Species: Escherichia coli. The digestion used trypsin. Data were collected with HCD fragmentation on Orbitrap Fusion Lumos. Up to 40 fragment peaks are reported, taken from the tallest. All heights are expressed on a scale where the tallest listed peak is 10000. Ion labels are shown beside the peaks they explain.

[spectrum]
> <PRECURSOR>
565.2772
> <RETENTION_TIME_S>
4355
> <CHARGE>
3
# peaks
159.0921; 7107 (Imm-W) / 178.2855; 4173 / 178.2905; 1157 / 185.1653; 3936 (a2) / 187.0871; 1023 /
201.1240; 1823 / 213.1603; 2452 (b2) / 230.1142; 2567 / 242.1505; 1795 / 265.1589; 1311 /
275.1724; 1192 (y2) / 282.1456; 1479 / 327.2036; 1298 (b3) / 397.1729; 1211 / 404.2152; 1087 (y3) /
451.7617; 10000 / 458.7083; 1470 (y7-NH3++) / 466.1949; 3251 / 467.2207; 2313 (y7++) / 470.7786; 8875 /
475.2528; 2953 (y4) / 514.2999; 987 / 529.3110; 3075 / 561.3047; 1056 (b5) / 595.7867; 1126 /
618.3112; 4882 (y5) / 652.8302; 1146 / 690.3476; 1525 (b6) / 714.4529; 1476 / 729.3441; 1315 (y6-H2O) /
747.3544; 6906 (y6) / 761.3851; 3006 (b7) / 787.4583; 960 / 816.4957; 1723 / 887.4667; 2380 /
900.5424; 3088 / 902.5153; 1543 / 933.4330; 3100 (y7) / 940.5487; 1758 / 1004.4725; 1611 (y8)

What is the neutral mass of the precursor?
It is 1692.810 Da, since (m/z − 1.00728) × 3 gives that value.

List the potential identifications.
IVNAYEAWEE[Methyl]AEQK (90%)